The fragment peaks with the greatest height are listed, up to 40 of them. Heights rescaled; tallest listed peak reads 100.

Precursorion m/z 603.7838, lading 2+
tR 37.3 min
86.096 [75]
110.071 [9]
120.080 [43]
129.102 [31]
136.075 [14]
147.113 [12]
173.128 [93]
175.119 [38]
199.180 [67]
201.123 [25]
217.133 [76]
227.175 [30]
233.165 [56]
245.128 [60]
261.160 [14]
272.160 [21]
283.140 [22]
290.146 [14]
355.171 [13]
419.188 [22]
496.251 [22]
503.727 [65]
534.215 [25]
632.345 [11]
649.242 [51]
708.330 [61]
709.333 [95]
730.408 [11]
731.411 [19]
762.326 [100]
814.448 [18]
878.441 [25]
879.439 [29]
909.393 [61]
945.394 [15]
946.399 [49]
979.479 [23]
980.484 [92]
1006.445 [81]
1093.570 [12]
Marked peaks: {"y1 +R": 175.12, "y2 +D": 290.15, "y3 +E": 419.19, "y4 +D": 534.22, "y5 +D": 649.24, "y6 +I": 762.33, "y7 +F": 909.39, "y8 +P": 1006.45, "y8++": 503.73, "b2 +TV": 201.12, "a2": 173.13, "internal PF-CO": 217.13, "internal FI-CO": 233.17, "internal PF": 245.13, "internal FI": 261.16, "immonium L/I": 86.10, "immonium F": 120.08}
Top candidate: TVPFIDDEDR (0.99)
Calculated monoisotopic mass: 1205.5564 Da | Share of listed intensity explained: 56% | Cleavages seen: 8 of 9 | Protein match: DNA-directed RNA polymerase subunit beta' (rpoC, A0A2G9IHY2) | Location: 976-985 | Species: Prevotella intermedia | Observed mass: 1205.553 Da | Order taken from the database: T1-V2

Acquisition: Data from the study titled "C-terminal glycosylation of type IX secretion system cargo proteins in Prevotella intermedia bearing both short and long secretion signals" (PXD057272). Taxon: Prevotella intermedia ATCC 25611 = DSM 20706. Recorded for this sample: strain: ATCC 25611; medium: brain-heart infusion and tryptic soy broth with hemin, vitamin K and cysteine; time: 24 h growth. Enzymatic digestion was performed using trypsin. Instrument for these spectra: Orbitrap Fusion Lumos.